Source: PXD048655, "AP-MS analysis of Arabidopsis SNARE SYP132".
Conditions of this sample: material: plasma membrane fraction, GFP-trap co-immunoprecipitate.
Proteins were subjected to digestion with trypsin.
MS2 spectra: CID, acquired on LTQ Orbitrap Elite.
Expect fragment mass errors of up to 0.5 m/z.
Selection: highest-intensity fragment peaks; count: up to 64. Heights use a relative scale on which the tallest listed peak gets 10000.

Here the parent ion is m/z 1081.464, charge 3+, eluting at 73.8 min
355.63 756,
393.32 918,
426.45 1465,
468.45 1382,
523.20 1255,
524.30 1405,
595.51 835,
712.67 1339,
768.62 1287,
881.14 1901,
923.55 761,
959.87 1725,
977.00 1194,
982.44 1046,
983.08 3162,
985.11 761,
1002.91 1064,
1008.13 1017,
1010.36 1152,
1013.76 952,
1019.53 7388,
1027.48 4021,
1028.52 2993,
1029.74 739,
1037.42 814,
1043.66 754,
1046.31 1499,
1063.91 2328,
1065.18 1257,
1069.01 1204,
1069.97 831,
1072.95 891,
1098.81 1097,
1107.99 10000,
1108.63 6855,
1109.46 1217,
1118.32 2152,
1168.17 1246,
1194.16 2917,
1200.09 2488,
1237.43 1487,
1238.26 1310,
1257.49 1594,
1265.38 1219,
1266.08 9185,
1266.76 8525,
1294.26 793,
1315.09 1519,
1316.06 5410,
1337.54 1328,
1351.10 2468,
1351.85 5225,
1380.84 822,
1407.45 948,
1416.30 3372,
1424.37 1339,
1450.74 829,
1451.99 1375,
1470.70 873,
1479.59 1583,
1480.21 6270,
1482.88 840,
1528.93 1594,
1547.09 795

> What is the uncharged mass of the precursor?
Result 3241.370 Da; calc: (m/z − 1.00728) × 3.

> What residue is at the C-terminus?
Aspartate, i.e. D.

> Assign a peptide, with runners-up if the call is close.
WPGAEAVGSGDPLEDFCKTNPADEECKVYD, probability 99%

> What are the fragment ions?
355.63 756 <none>,
393.32 918 <none>,
426.45 1465 <none>,
468.45 1382 <none>,
523.20 1255 <b5-H2O>,
524.30 1405 <y4>,
595.51 835 <none>,
712.67 1339 <none>,
768.62 1287 <none>,
881.14 1901 <none>,
923.55 761 <none>,
959.87 1725 <none>,
977.00 1194 <none>,
982.44 1046 <y8-H2O>,
983.08 3162 <b28 3+>,
985.11 761 <none>,
1002.91 1064 <none>,
1008.13 1017 <none>,
1010.36 1152 <none>,
1013.76 952 <none>,
1019.53 7388 <y29 3+>,
1027.48 4021 <b11>,
1028.52 2993 <b11 13C>,
1029.74 739 <none>,
1037.42 814 <none>,
1043.66 754 <none>,
1046.31 1499 <none>,
1063.91 2328 <none>,
1065.18 1257 <none>,
1069.01 1204 <none>,
1069.97 831 <none>,
1072.95 891 <none>,
1098.81 1097 <none>,
1107.99 10000 <none>,
1108.63 6855 <y19 2+>,
1109.46 1217 <none>,
1118.32 2152 <none>,
1168.17 1246 <none>,
1194.16 2917 <none>,
1200.09 2488 <none>,
1237.43 1487 <b13>,
1238.26 1310 <none>,
1257.49 1594 <none>,
1265.38 1219 <none>,
1266.08 9185 <none>,
1266.76 8525 <y23 2+>,
1294.26 793 <none>,
1315.09 1519 <none>,
1316.06 5410 <y24 2+>,
1337.54 1328 <none>,
1351.10 2468 <none>,
1351.85 5225 <y25 2+>,
1380.84 822 <none>,
1407.45 948 <none>,
1416.30 3372 <y26 2+>,
1424.37 1339 <b27 2+>,
1450.74 829 <none>,
1451.99 1375 <y27 2+>,
1470.70 873 <none>,
1479.59 1583 <none>,
1480.21 6270 <y28 2+>,
1482.88 840 <none>,
1528.93 1594 <y29 2+>,
1547.09 795 <none>

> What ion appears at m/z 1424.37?
Assignment for m/z 1424.37: b27 2+, i.e. the first 27 residues (WPGAEAVGSGDPLEDFCKTNPADEECK), charge 2+.